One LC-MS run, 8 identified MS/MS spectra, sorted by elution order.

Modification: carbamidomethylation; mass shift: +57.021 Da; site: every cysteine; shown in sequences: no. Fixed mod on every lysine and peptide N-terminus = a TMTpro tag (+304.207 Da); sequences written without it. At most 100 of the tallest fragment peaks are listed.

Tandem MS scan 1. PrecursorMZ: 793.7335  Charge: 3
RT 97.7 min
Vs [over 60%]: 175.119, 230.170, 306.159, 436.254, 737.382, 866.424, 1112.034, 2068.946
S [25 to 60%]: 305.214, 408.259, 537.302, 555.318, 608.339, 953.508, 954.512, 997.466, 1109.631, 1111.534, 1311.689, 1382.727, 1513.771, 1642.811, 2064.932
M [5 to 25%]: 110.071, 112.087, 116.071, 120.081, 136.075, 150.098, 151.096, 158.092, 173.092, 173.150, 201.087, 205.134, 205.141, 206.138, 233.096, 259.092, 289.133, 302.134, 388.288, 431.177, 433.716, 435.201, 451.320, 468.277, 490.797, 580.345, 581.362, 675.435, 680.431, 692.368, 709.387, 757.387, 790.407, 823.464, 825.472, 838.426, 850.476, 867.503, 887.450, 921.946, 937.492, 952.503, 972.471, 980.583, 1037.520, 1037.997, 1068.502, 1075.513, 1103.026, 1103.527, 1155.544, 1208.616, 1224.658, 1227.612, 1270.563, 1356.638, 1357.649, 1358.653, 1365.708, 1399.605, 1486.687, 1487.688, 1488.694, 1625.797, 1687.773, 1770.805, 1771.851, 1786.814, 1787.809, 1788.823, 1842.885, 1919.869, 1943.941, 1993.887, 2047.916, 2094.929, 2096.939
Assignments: {"y1": 175.12, "y2": 306.16, "y3": 435.20, "y4": 867.50, "y5": 980.58, "y5 2+": 490.80, "y6": 1109.63, "y6 2+": 555.32, "y7": 1224.66, "y8": 1311.69, "y9": 1382.73, "y10": 1513.77, "y10 2+": 757.39, "y11": 1642.81, "y12": 1771.85, "y13": 1842.89, "y13 2+": 921.95, "y14": 1943.94, "y14 2+": 972.47, "b1": 436.25, "b2": 537.30, "b3": 608.34, "b4": 737.38, "b5": 866.42, "b6": 997.47, "b7": 1068.50, "b8": 1155.54, "b9": 1270.56, "b10": 1399.61, "b13 2+": 1037.52, "y1-NH3": 158.09, "y2-NH3": 289.13, "y4-NH3": 850.48, "y9-NH3": 1365.71, "y11-NH3": 1625.80, "a1": 408.26, "a3": 580.35, "a4": 709.39, "a5": 838.43, "TA internal": 173.09, "AE internal": 201.09, "EE internal": 259.09, "TAE internal": 302.13, "TAEE internal": 431.18, "ELK internal": 675.44, "R-NH3 immonium": 112.09, "cleaved tag": 305.21}
Match: MTAEEMASDELKEMR (0.99)
Elemental formula: C86[13C]14H169N21[15N]4O34S3

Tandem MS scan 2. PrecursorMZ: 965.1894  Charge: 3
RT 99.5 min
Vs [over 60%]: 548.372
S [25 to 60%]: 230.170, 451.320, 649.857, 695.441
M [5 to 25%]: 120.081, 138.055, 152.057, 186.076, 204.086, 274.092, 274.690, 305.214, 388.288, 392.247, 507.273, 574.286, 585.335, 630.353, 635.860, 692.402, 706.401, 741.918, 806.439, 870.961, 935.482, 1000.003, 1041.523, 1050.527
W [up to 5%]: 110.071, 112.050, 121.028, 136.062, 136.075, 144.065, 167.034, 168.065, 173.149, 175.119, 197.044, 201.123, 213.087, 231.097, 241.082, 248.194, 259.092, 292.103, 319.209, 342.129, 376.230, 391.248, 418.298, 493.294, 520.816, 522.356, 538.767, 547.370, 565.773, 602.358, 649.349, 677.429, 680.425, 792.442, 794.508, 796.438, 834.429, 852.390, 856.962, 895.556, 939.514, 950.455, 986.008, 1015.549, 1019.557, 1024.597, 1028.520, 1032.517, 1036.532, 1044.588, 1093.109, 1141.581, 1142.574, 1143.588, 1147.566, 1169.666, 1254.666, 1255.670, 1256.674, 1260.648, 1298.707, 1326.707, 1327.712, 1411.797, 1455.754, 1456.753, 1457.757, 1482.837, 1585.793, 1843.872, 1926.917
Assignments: {"y1": 451.32, "y2": 548.37, "y2 2+": 274.69, "y3": 695.44, "y4": 794.51, "y5": 895.56, "y6": 1024.60, "y15 3+": 796.44, "b1": 392.25, "b2": 507.27, "b4 2+": 520.82, "b5": 1169.67, "b5 2+": 585.34, "b6": 1298.71, "b6 2+": 649.86, "b7": 1411.80, "b7 2+": 706.40, "b8": 1482.84, "b8 2+": 741.92, "b9 2+": 806.44, "b10 2+": 870.96, "b11 2+": 935.48, "b12 2+": 1000.00, "b13 2+": 1050.53, "y3-H2O": 677.43, "b13-H2O 2+": 1041.52, "TV internal": 201.12, "TE-H2O internal": 213.09, "TE internal": 231.10, "EE-H2O internal": 241.08, "EE internal": 259.09, "KTEE internal": 792.44, "F immonium": 120.08, "cleaved tag": 305.21}
Match: SDKTEEIAEEEETVFPK (0.99)
Elemental formula: C109[13C]21H208N22[15N]6O44

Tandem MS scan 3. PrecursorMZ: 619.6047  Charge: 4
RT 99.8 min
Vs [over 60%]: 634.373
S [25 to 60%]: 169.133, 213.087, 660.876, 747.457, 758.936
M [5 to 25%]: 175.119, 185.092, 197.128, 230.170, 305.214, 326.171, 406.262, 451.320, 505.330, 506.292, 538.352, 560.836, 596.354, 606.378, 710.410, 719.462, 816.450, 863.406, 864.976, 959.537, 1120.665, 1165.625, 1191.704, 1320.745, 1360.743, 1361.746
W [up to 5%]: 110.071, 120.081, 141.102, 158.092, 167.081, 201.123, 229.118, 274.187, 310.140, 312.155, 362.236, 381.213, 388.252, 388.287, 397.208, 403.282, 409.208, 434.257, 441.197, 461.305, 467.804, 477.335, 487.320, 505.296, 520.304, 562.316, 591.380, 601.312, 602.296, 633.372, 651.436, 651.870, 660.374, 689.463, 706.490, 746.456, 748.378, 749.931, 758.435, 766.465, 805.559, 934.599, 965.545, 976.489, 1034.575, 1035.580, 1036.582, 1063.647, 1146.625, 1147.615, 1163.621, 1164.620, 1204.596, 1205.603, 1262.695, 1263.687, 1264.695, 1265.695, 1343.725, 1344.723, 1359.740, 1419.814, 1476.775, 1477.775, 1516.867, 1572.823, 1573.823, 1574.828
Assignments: {"y1": 175.12, "y2": 274.19, "y3": 706.49, "y4": 805.56, "y4 2+": 403.28, "y5": 934.60, "y5 2+": 467.80, "y6": 1063.65, "y7": 1120.67, "y7 2+": 560.84, "y8": 1191.70, "y8 2+": 596.35, "y9": 1320.75, "y9 2+": 660.88, "y10": 1419.81, "y10 2+": 710.41, "y11": 1516.87, "y11 2+": 758.94, "y11 3+": 506.29, "y12 2+": 816.45, "y13 2+": 864.98, "y16 2+": 1035.58, "b1": 406.26, "b2": 505.33, "b3": 634.37, "b4": 747.46, "b6": 959.54, "y1-NH3": 158.09, "y3-NH3": 689.46, "y9-H2O 2+": 651.87, "y11-H2O 2+": 749.93, "b2-H2O": 487.32, "a2": 477.34, "a3": 606.38, "a4": 719.46, "PV-CO internal": 169.13, "PD-CO internal": 185.09, "PV internal": 197.13, "VE-CO internal": 201.12, "PD internal": 213.09, "VE internal": 229.12, "PDP internal": 310.14, "DPV internal": 312.16, "IPD internal": 326.17, "PVEA internal": 397.21, "PDPV internal": 409.21, "DPVE internal": 441.20, "cleaved tag": 305.21}
Match: TVEIPDPVEAGEEVKVR (0.99)
Elemental formula: C97[13C]14H185N23[15N]4O35
Probably co-isolated: EAGADDILDISK/3 at m/z 619.02, with y1 451.32, b2 505.30, y2 538.35, b3 562.32, y3 651.44, b5 748.38, y4 766.47, b6 863.41, b7 976.49, b9 1204.60

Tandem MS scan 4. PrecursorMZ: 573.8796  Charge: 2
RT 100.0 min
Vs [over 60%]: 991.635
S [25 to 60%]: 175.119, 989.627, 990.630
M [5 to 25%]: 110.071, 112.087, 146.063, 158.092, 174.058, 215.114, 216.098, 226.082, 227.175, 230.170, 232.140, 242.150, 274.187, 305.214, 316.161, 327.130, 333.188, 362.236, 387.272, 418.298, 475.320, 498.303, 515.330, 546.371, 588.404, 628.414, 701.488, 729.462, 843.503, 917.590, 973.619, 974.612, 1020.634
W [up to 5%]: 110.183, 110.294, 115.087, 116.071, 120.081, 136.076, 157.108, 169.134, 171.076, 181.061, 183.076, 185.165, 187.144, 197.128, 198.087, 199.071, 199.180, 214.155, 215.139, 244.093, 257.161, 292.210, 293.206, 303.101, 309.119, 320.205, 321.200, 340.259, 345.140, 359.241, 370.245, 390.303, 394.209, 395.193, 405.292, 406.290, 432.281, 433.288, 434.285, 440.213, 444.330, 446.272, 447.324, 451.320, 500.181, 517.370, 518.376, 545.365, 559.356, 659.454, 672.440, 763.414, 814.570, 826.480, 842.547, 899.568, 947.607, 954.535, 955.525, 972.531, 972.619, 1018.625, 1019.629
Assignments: {"y1": 175.12, "y2": 232.14, "y3": 333.19, "y4": 446.27, "y5": 559.36, "y6": 672.44, "b1": 362.24, "b2": 475.32, "b3": 588.40, "b4": 701.49, "b5": 814.57, "y1-H2O": 157.11, "y1-NH3": 158.09, "y2-NH3": 215.11, "y3-NH3": 316.16, "a2": 447.32, "ILL internal": 340.26, "R-NH3 immonium": 112.09, "cleaved tag": 305.21}
Match: GILLITGR (0.99)
Elemental formula: C46[13C]7H96N12[15N]2O13

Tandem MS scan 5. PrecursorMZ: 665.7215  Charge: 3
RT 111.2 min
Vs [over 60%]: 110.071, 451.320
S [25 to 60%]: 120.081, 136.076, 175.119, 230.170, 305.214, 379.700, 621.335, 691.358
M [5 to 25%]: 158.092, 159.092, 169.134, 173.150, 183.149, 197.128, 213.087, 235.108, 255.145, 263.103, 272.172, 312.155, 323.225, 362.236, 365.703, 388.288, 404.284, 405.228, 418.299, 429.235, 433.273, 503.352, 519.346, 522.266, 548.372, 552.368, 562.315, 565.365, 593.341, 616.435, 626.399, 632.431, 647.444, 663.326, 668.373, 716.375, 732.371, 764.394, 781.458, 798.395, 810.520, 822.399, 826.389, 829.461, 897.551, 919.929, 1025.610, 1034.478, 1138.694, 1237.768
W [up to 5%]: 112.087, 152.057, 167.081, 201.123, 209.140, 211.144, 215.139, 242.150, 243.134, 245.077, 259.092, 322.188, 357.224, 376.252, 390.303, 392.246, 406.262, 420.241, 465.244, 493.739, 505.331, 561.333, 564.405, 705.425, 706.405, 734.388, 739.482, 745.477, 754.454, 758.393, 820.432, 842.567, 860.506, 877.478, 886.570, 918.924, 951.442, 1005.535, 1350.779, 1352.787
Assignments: {"y1": 175.12, "y2": 272.17, "y5": 626.40, "y6": 739.48, "y7": 810.52, "y8": 897.55, "y9": 1025.61, "y10": 1138.69, "y11": 1237.77, "b1": 465.24, "b2": 522.27, "b3": 621.34, "b4": 758.39, "b4 2+": 379.70, "b5 2+": 429.24, "y1-NH3": 158.09, "y2-NH3": 255.15, "y10-NH3 2+": 561.33, "a3": 593.34, "H immonium": 110.07, "R-NH3 immonium": 112.09, "cleaved tag": 305.21}
Match: CGVHVLQSALLQLPR (0.99)
Elemental formula: C82[13C]7H152N24[15N]2O23S
Probably co-isolated: DENYYQLEELAFR/3 at m/z 665.33, with y2 322.19, b3 663.33, y6 764.39, b4 826.39, y7 877.48, y8 1005.54

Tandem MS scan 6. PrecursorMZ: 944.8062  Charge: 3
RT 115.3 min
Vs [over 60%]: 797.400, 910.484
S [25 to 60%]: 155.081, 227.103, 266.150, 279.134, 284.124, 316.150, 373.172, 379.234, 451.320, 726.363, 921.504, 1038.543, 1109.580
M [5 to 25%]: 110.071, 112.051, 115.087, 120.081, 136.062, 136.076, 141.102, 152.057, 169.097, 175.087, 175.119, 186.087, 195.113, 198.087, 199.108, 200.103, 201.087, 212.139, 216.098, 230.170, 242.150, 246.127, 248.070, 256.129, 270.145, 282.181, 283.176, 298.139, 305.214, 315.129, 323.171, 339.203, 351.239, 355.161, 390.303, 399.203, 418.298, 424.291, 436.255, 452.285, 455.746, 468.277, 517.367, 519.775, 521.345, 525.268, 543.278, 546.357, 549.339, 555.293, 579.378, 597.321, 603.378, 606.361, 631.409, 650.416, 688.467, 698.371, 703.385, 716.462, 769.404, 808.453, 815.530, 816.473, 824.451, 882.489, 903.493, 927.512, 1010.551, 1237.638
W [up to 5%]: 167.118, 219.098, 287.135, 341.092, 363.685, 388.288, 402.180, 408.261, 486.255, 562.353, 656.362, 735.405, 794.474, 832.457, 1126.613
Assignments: {"y2": 219.10, "y3": 316.15, "y4": 373.17, "y5": 486.26, "y6": 543.28, "y7": 656.36, "y9": 824.45, "y10": 921.50, "b1": 468.28, "b2": 597.32, "b3": 726.36, "b4": 797.40, "b5": 910.48, "b6": 1038.54, "b7": 1109.58, "b8": 1237.64, "y2-H2O": 201.09, "y3-H2O": 298.14, "y4-H2O": 355.16, "y6-H2O": 525.27, "y10-H2O": 903.49, "a3": 698.37, "a4": 769.40, "a5": 882.49, "a6": 1010.55, "ALG internal": 242.15, "PPA internal": 266.15, "PAL internal": 282.18, "GEP internal": 284.12, "AQS internal": 287.14, "QGE internal": 315.13, "PALG internal": 339.20, "PPAL internal": 379.23, "CLQ internal": 402.18, "PPALG internal": 436.26, "PALGL internal": 452.29, "PPALGL internal": 549.34, "Y immonium": 136.08, "cleaved tag": 305.21}
Match: YEEALQAQSCLQGEPPALGLGPEA (0.99)
Elemental formula: C117[13C]7H195N29[15N]2O42S

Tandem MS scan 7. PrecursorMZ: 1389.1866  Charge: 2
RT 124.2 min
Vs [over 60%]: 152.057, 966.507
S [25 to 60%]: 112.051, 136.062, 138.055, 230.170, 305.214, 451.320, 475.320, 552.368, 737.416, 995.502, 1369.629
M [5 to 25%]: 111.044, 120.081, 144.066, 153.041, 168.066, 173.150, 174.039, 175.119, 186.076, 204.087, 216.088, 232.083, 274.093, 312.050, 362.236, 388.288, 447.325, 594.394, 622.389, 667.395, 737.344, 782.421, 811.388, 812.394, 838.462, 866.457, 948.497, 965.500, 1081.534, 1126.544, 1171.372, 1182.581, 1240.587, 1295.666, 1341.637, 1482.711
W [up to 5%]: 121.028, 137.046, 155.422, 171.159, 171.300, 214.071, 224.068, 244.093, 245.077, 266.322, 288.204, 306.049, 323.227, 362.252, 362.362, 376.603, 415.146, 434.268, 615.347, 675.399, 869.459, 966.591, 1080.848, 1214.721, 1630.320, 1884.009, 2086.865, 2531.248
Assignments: {"y1": 451.32, "y2": 552.37, "y3": 667.40, "y4": 782.42, "y5": 869.46, "y6": 966.51, "y7": 1081.53, "y8": 1182.58, "y9": 1295.67, "b1": 362.24, "b2": 475.32, "b3": 622.39, "b4": 737.42, "b5": 866.46, "b6": 995.50, "b7": 1126.54, "b8": 1240.59, "b9": 1369.63, "b10": 1482.71, "y6-H2O": 948.50, "a2": 447.33, "a3": 594.39, "a5": 838.46, "a9": 1341.64, "NE internal": 244.09, "DE internal": 245.08, "DPSD internal": 415.15, "F immonium": 120.08, "cleaved tag": 305.21}
Match: GLFDEEMNEILTDPSDDTK (0.99)
Elemental formula: C107[13C]14H191N23[15N]4O44S

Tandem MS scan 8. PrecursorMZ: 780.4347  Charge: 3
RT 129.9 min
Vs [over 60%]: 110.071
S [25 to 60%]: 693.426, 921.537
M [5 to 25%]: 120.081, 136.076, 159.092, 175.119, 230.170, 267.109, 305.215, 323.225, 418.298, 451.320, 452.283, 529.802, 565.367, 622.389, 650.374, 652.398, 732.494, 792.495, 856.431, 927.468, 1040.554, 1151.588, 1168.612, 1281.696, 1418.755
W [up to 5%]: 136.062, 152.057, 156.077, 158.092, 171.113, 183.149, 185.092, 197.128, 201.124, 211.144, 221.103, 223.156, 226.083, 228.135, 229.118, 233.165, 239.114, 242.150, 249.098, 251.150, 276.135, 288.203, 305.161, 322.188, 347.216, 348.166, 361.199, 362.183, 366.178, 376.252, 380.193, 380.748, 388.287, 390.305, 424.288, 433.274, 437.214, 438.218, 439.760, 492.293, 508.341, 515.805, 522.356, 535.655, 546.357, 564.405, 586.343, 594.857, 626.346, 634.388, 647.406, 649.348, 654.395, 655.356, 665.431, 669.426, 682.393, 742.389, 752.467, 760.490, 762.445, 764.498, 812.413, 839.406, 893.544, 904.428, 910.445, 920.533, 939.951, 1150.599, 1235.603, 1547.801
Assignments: {"y1": 175.12, "y2": 322.19, "y4": 492.29, "y5": 655.36, "y6": 742.39, "y7": 856.43, "y8": 927.47, "y9": 1040.55, "y10": 1168.61, "y11": 1281.70, "y12": 1418.76, "y13": 1547.80, "b1": 418.30, "b2": 565.37, "b3": 622.39, "b4": 693.43, "b5": 792.50, "b6": 921.54, "b7 2+": 529.80, "b8 2+": 586.34, "b9 2+": 650.37, "y1-NH3": 158.09, "y2-NH3": 305.16, "y7-NH3": 839.41, "y8-NH3": 910.45, "y10-H2O": 1150.60, "y10-NH3": 1151.59, "a1": 390.31, "a4": 665.43, "a5": 764.50, "a6": 893.54, "AV internal": 171.11, "VE-CO internal": 201.12, "HL-CO internal": 223.16, "GAV internal": 228.14, "VE internal": 229.12, "EH-CO internal": 239.11, "LQ internal": 242.15, "EH-H2O internal": 249.10, "HL internal": 251.15, "EH internal": 267.11, "FGA internal": 276.14, "VEH-H2O internal": 348.17, "EHL-H2O internal": 362.18, "VEH internal": 366.18, "EHL internal": 380.19, "AVEH internal": 437.21, "H immonium": 110.07, "F immonium": 120.08, "Y immonium": 136.08, "cleaved tag": 305.22}
Match: LFGAVEHLQLANSYGLFR (0.99)
Elemental formula: C103[13C]7H168N26[15N]2O28

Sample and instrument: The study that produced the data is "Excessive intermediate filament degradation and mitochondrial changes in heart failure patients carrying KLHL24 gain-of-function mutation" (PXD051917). The origin of the sample is Homo sapiens. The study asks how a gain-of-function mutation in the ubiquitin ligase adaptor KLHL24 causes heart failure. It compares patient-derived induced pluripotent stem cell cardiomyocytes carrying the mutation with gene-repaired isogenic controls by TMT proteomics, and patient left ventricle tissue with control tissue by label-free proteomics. Digest: trypsin. How were the spectra acquired? On Orbitrap Exploris 480, using HCD.